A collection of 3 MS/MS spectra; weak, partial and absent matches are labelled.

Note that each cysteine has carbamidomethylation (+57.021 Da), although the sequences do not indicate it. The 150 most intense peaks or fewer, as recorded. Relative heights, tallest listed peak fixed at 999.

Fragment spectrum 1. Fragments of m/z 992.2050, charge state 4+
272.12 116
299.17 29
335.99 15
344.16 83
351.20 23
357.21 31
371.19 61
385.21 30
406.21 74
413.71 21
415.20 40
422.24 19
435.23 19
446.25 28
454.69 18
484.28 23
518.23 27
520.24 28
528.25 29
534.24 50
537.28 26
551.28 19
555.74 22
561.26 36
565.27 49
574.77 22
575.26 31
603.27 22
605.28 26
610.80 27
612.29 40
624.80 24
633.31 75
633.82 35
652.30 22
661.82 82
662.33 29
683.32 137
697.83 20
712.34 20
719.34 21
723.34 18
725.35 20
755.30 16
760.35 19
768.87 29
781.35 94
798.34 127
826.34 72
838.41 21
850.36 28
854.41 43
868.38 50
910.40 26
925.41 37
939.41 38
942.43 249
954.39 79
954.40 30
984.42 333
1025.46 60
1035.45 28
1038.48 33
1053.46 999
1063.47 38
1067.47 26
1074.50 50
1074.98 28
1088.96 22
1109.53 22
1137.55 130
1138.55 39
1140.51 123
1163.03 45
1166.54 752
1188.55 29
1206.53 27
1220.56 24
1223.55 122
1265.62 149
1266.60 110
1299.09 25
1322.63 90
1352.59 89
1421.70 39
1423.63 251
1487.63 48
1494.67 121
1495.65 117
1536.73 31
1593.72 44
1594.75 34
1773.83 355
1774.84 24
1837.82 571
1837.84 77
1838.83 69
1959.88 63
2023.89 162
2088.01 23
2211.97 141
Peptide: none found

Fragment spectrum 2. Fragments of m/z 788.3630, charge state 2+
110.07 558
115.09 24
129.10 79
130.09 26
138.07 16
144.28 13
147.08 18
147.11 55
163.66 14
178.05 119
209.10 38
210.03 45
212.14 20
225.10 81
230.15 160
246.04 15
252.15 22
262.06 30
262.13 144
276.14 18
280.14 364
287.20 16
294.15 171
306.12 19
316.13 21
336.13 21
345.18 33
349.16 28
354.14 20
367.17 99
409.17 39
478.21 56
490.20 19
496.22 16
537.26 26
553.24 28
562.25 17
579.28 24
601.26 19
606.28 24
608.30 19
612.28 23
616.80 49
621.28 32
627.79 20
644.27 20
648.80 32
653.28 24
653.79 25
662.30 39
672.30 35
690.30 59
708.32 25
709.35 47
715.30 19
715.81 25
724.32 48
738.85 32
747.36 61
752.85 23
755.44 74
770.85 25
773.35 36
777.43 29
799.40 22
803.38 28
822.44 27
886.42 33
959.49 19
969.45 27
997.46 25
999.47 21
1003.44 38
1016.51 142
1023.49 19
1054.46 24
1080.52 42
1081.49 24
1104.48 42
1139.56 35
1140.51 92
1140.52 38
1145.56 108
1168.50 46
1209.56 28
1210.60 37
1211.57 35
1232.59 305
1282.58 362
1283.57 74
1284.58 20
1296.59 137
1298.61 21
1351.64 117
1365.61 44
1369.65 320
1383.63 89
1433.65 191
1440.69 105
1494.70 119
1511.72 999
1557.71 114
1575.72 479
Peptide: unknown

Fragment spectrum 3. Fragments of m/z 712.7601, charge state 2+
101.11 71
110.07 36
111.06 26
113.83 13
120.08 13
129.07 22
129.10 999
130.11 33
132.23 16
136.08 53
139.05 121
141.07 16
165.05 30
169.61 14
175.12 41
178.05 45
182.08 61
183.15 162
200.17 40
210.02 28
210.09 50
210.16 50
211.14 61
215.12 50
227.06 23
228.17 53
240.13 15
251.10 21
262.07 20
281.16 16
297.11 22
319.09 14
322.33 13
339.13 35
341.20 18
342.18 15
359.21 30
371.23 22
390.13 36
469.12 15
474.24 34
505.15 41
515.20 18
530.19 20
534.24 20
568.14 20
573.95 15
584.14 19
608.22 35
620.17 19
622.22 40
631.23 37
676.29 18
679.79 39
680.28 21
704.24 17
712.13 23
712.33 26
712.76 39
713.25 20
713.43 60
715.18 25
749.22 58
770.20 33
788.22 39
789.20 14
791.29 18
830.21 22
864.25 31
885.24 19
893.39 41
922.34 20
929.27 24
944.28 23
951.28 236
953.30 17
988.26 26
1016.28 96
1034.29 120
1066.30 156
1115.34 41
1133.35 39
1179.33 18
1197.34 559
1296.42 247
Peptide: KVMDSDEDDADY with a sodium ion in place of a proton (+21.982 Da); the site is not settled (confidence 90%)
Species: Mus musculus
Assignments:
101.11	a1
136.08	imm(Y)
182.08	y1
200.17	a2
210.16	b2-H2O
211.14	b2-NH3
228.17	b2
319.09	y2
341.20	b3-H2O
342.18	b3-NH3
359.21	b3
390.13	y3
474.24	b4
505.15	y4
620.17	y5
622.22	b11^2
676.29	b6
704.24	parent-NH3^2
712.76	parent^2
749.22	y6
864.25	y7
951.28	y8
1066.30	y9
1179.33	y10-H2O
1197.34	y10
1296.42	y11

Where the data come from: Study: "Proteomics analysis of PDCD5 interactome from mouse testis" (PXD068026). The biological source of the sample is Mus musculus. Proteins were digested with trypsin. The mass spectrometer used for acquisition was Q Exactive Plus. Peaks come from MaxQuant's processed lists, in which most multiply charged fragments are given as 1+.